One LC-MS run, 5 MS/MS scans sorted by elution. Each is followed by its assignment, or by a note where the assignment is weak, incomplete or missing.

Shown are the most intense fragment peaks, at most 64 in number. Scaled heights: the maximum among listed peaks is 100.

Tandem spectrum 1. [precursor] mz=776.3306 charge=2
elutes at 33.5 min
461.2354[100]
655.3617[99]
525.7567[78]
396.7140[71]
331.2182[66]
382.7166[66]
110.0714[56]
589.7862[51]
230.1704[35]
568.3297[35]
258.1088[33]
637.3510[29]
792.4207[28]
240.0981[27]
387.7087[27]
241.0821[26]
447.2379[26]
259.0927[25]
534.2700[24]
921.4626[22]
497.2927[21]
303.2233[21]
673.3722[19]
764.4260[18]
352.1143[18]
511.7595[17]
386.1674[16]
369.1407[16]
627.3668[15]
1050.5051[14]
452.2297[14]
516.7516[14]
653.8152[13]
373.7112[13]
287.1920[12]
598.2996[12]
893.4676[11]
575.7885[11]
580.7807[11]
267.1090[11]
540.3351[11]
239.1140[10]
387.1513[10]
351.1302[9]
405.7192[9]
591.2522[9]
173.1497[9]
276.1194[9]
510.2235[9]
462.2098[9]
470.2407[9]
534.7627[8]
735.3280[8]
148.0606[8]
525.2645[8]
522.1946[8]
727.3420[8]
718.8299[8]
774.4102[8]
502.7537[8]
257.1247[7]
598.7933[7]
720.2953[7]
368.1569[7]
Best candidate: (tmt)-TPS(ph)ASHEEQQE - 95%
Fragment annotation:
461.2354[100] (b7-H3PO4++)
655.3617[99] (b5-H3PO4)
525.7567[78] (b8-H3PO4++)
396.7140[71] (b6-H3PO4++)
331.2182[66] (b1)
382.7166[66] (n/a)
110.0714[56] (Imm-H)
589.7862[51] (b9-H3PO4++)
230.1704[35] (cleaved tag)
568.3297[35] (b4-H3PO4)
258.1088[33] (y2-H2O)
637.3510[29] (n/a)
792.4207[28] (b6-H3PO4)
240.0981[27] (n/a)
387.7087[27] (n/a)
241.0821[26] (n/a)
447.2379[26] (n/a)
259.0927[25] (y2-NH3)
534.2700[24] (n/a)
921.4626[22] (b7-H3PO4)
497.2927[21] (b3-H3PO4)
303.2233[21] (a1)
673.3722[19] (n/a)
764.4260[18] (n/a)
352.1143[18] (n/a)
511.7595[17] (n/a)
386.1674[16] (y3-H2O)
369.1407[16] (n/a)
627.3668[15] (n/a)
1050.5051[14] (b8-H3PO4)
452.2297[14] (n/a)
516.7516[14] (n/a)
653.8152[13] (b10-H3PO4++)
373.7112[13] (n/a)
287.1920[12] (n/a)
598.2996[12] (n/a)
893.4676[11] (n/a)
575.7885[11] (n/a)
580.7807[11] (n/a)
267.1090[11] (int. HE)
540.3351[11] (n/a)
239.1140[10] (int. HE-CO)
387.1513[10] (y3-NH3)
351.1302[9] (n/a)
405.7192[9] (n/a)
591.2522[9] (n/a)
173.1497[9] (n/a)
276.1194[9] (y2)
510.2235[9] (b7++)
462.2098[9] (n/a)
470.2407[9] (n/a)
534.7627[8] (n/a)
735.3280[8] (b5-H2O)
148.0606[8] (y1)
525.2645[8] (n/a)
522.1946[8] (n/a)
727.3420[8] (p-H3PO4++)
718.8299[8] (n/a)
774.4102[8] (n/a)
502.7537[8] (n/a)
257.1247[7] (int. QQ)
598.7933[7] (n/a)
720.2953[7] (n/a)
368.1569[7] (n/a)

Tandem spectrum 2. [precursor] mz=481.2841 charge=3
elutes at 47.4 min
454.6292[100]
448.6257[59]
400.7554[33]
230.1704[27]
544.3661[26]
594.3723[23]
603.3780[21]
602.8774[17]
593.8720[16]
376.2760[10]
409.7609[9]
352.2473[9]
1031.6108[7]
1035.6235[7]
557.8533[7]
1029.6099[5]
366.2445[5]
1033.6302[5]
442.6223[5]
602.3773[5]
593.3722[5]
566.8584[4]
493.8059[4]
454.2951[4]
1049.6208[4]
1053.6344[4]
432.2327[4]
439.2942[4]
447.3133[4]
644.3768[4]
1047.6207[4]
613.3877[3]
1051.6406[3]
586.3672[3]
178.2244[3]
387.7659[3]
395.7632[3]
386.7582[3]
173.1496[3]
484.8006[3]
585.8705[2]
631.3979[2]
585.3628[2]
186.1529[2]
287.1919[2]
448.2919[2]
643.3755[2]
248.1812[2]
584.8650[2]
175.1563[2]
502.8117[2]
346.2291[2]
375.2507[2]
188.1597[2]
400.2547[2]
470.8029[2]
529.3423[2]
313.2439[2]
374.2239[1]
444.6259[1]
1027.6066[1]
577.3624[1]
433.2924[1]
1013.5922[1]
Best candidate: (tmt)-GSK(tmt)S(ph)PAK(tmt) - 98%
Fragment annotation:
454.6292[100] (n/a)
448.6257[59] (p-H3PO4+++)
400.7554[33] (b4-H3PO4++)
230.1704[27] (cleaved tag)
544.3661[26] (y3)
594.3723[23] (n/a)
603.3780[21] (n/a)
602.8774[17] (n/a)
593.8720[16] (n/a)
376.2760[10] (y1)
409.7609[9] (n/a)
352.2473[9] (n/a)
1031.6108[7] (n/a)
1035.6235[7] (n/a)
557.8533[7] (n/a)
1029.6099[5] (n/a)
366.2445[5] (b3++)
1033.6302[5] (n/a)
442.6223[5] (n/a)
602.3773[5] (n/a)
593.3722[5] (n/a)
566.8584[4] (n/a)
493.8059[4] (n/a)
454.2951[4] (n/a)
1049.6208[4] (n/a)
1053.6344[4] (n/a)
432.2327[4] (n/a)
439.2942[4] (n/a)
447.3133[4] (y2)
644.3768[4] (n/a)
1047.6207[4] (n/a)
613.3877[3] (y4-H3PO4)
1051.6406[3] (n/a)
586.3672[3] (n/a)
178.2244[3] (n/a)
387.7659[3] (n/a)
395.7632[3] (n/a)
386.7582[3] (n/a)
173.1496[3] (n/a)
484.8006[3] (b6-H3PO4++)
585.8705[2] (n/a)
631.3979[2] (n/a)
585.3628[2] (n/a)
186.1529[2] (n/a)
287.1919[2] (b1)
448.2919[2] (n/a)
643.3755[2] (n/a)
248.1812[2] (n/a)
584.8650[2] (n/a)
175.1563[2] (n/a)
502.8117[2] (n/a)
346.2291[2] (a2)
375.2507[2] (n/a)
188.1597[2] (n/a)
400.2547[2] (n/a)
470.8029[2] (n/a)
529.3423[2] (y6-H3PO4++)
313.2439[2] (n/a)
374.2239[1] (b2)
444.6259[1] (n/a)
1027.6066[1] (n/a)
577.3624[1] (n/a)
433.2924[1] (n/a)
1013.5922[1] (n/a)

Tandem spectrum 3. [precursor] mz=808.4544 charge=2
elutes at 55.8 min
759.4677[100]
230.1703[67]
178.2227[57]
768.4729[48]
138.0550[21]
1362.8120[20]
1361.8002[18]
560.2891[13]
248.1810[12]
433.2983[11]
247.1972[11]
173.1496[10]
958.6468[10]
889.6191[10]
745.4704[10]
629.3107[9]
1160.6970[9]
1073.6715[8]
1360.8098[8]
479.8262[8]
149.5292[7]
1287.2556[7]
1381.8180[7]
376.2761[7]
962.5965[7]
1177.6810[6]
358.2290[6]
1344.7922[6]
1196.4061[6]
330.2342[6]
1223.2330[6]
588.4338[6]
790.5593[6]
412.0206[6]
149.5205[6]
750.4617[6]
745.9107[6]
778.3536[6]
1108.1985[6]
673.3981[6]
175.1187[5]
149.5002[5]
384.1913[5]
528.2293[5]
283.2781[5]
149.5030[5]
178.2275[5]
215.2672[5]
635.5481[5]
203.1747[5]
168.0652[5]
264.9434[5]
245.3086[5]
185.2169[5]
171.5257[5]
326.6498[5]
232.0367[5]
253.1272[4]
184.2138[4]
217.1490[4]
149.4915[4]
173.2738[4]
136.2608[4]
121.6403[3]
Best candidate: (tmt)-QSDS(ph)VK(tmt)GK(tmt) - 99%
Fragment annotation:
759.4677[100] (p-H3PO4++)
230.1703[67] (cleaved tag)
178.2227[57] (n/a)
768.4729[48] (n/a)
138.0550[21] (n/a)
1362.8120[20] (n/a)
1361.8002[18] (n/a)
560.2891[13] (b3)
248.1810[12] (n/a)
433.2983[11] (y2)
247.1972[11] (n/a)
173.1496[10] (n/a)
958.6468[10] (y5-H3PO4)
889.6191[10] (y4)
745.4704[10] (n/a)
629.3107[9] (b4-H3PO4)
1160.6970[9] (y7-H3PO4)
1073.6715[8] (y6-H3PO4)
1360.8098[8] (n/a)
479.8262[8] (y5-H3PO4++)
149.5292[7] (n/a)
1287.2556[7] (n/a)
1381.8180[7] (n/a)
376.2761[7] (y1)
962.5965[7] (n/a)
1177.6810[6] (n/a)
358.2290[6] (b1)
1344.7922[6] (n/a)
1196.4061[6] (n/a)
330.2342[6] (a1)
1223.2330[6] (n/a)
588.4338[6] (n/a)
790.5593[6] (y3)
412.0206[6] (n/a)
149.5205[6] (n/a)
750.4617[6] (n/a)
745.9107[6] (n/a)
778.3536[6] (n/a)
1108.1985[6] (n/a)
673.3981[6] (n/a)
175.1187[5] (n/a)
149.5002[5] (n/a)
384.1913[5] (n/a)
528.2293[5] (n/a)
283.2781[5] (n/a)
149.5030[5] (n/a)
178.2275[5] (n/a)
215.2672[5] (n/a)
635.5481[5] (n/a)
203.1747[5] (n/a)
168.0652[5] (n/a)
264.9434[5] (n/a)
245.3086[5] (n/a)
185.2169[5] (n/a)
171.5257[5] (n/a)
326.6498[5] (n/a)
232.0367[5] (n/a)
253.1272[4] (n/a)
184.2138[4] (n/a)
217.1490[4] (n/a)
149.4915[4] (n/a)
173.2738[4] (n/a)
136.2608[4] (n/a)
121.6403[3] (n/a)

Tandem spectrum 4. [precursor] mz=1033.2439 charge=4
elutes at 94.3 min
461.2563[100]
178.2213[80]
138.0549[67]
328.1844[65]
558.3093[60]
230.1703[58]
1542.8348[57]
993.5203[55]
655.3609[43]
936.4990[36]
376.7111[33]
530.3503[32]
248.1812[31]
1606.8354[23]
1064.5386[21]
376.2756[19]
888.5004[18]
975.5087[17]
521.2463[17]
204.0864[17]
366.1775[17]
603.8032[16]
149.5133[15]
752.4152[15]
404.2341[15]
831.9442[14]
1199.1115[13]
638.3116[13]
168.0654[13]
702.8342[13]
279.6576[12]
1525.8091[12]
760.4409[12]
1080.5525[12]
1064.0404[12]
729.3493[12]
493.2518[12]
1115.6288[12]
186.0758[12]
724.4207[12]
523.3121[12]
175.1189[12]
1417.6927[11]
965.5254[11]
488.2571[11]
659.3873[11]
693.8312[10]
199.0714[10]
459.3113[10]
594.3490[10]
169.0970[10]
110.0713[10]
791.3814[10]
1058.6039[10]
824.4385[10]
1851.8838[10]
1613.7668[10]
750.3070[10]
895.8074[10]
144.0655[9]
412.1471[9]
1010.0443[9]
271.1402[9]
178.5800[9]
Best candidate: (tmt)-SSGPPPPSGSS(ph)GSEAAAGAAAPASQHPATGTGAVQTEAM(ox)K(tmt) - 75%; else (tmt)-SSGPPPPSGSSGS(ph)EAAAGAAAPASQHPATGTGAVQTEAM(ox)K(tmt) - 15%
Fragment annotation (top candidate):
461.2563[100] (b3)
178.2213[80] (n/a)
138.0549[67] (n/a)
328.1844[65] (n/a)
558.3093[60] (b4)
230.1703[58] (cleaved tag)
1542.8348[57] (y14-CH4SO)
993.5203[55] (b9)
655.3609[43] (b5)
936.4990[36] (b8)
376.7111[33] (n/a)
530.3503[32] (y3-CH4SO)
248.1812[31] (n/a)
1606.8354[23] (y14)
1064.5386[21] (y19++ isotope)
376.2756[19] (y1)
888.5004[18] (y6-CH4SO)
975.5087[17] (b9-H2O)
521.2463[17] (int. PASQH)
204.0864[17] (n/a)
366.1775[17] (n/a)
603.8032[16] (n/a)
149.5133[15] (n/a)
752.4152[15] (b6)
404.2341[15] (b2)
831.9442[14] (n/a)
1199.1115[13] (y23++)
638.3116[13] (n/a)
168.0654[13] (n/a)
702.8342[13] (n/a)
279.6576[12] (n/a)
1525.8091[12] (n/a)
760.4409[12] (y5-CH4SO)
1080.5525[12] (b10)
1064.0404[12] (y19++)
729.3493[12] (n/a)
493.2518[12] (n/a)
1115.6288[12] (y9-CH4SO)
186.0758[12] (n/a)
724.4207[12] (a6)
523.3121[12] (y2)
175.1189[12] (n/a)
1417.6927[11] (n/a)
965.5254[11] (a9)
488.2571[11] (n/a)
659.3873[11] (n/a)
693.8312[10] (n/a)
199.0714[10] (n/a)
459.3113[10] (y2-CH4SO)
594.3490[10] (y3)
169.0970[10] (n/a)
110.0713[10] (Imm-H)
791.3814[10] (n/a)
1058.6039[10] (y8-CH4SO)
824.4385[10] (y5)
1851.8838[10] (n/a)
1613.7668[10] (n/a)
750.3070[10] (n/a)
895.8074[10] (n/a)
144.0655[9] (n/a)
412.1471[9] (n/a)
1010.0443[9] (n/a)
271.1402[9] (int. AAAG)
178.5800[9] (n/a)

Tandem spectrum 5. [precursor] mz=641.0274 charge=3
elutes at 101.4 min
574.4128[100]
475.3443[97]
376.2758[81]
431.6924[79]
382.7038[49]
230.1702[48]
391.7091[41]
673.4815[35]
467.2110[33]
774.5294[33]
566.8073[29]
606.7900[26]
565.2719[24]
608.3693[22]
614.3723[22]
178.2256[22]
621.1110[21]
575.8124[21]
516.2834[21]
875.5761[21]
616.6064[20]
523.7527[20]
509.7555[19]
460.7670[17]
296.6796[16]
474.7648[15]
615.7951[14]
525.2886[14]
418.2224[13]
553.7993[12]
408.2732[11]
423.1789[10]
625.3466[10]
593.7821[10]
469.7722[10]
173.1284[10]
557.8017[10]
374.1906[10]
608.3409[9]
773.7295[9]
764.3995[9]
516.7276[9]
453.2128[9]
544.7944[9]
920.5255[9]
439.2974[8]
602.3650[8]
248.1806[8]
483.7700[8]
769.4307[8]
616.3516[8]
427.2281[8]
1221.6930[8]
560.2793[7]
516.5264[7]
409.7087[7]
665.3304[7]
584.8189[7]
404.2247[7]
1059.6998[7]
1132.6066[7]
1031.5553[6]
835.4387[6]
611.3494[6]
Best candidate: (tmt)-HRS(ph)GDALTTVVVK(tmt) - 99%
Fragment annotation:
574.4128[100] (y3)
475.3443[97] (y2)
376.2758[81] (y1)
431.6924[79] (b5++)
382.7038[49] (b5-H3PO4++)
230.1702[48] (cleaved tag)
391.7091[41] (n/a)
673.4815[35] (y4)
467.2110[33] (b6++)
774.5294[33] (y5)
566.8073[29] (n/a)
606.7900[26] (n/a)
565.2719[24] (b8-H2O++)
608.3693[22] (p-H3PO4+++)
614.3723[22] (n/a)
178.2256[22] (n/a)
621.1110[21] (n/a)
575.8124[21] (b9-H3PO4++)
516.2834[21] (n/a)
875.5761[21] (y6)
616.6064[20] (n/a)
523.7527[20] (b7++)
509.7555[19] (n/a)
460.7670[17] (n/a)
296.6796[16] (b3-H3PO4++)
474.7648[15] (b7-H3PO4++)
615.7951[14] (b9-H2O++)
525.2886[14] (b8-H3PO4++)
418.2224[13] (b6-H3PO4++)
553.7993[12] (n/a)
408.2732[11] (n/a)
423.1789[10] (b5-NH3++)
625.3466[10] (b10-H3PO4++)
593.7821[10] (n/a)
469.7722[10] (n/a)
173.1284[10] (n/a)
557.8017[10] (n/a)
374.1906[10] (n/a)
608.3409[9] (n/a)
773.7295[9] (n/a)
764.3995[9] (b5-H3PO4)
516.7276[9] (n/a)
453.2128[9] (n/a)
544.7944[9] (n/a)
920.5255[9] (n/a)
439.2974[8] (n/a)
602.3650[8] (n/a)
248.1806[8] (n/a)
483.7700[8] (n/a)
769.4307[8] (n/a)
616.3516[8] (n/a)
427.2281[8] (n/a)
1221.6930[8] (n/a)
560.2793[7] (n/a)
516.5264[7] (n/a)
409.7087[7] (n/a)
665.3304[7] (b10-H2O++)
584.8189[7] (n/a)
404.2247[7] (n/a)
1059.6998[7] (y8)
1132.6066[7] (n/a)
1031.5553[6] (n/a)
835.4387[6] (b6-H3PO4)
611.3494[6] (n/a)

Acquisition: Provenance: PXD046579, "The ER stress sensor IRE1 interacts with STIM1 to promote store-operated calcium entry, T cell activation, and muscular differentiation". The analysed material came from Mus musculus. Phosphoproteomic comparison of IRE1 knockout mouse embryonic fibroblasts with knockout cells re-expressing HA-tagged IRE1, grown in 25 mM glucose medium. Biological replicates of both genotypes were TMT-labelled, pooled and analysed in a single multiplexed run after phosphopeptide enrichment. Experimental condition: strain: mouse embryonic fibroblasts; material: cells; medium: 25 mM glucose medium; extract: Fe-NTA phosphopeptide enrichment; mixed genotypes: IRE1 knockout and IRE1 knockout with IRE1-HA re-expression. Proteins were cut into peptides with trypsin. Acquisition details: instrument Orbitrap Fusion Lumos, fragmentation HCD.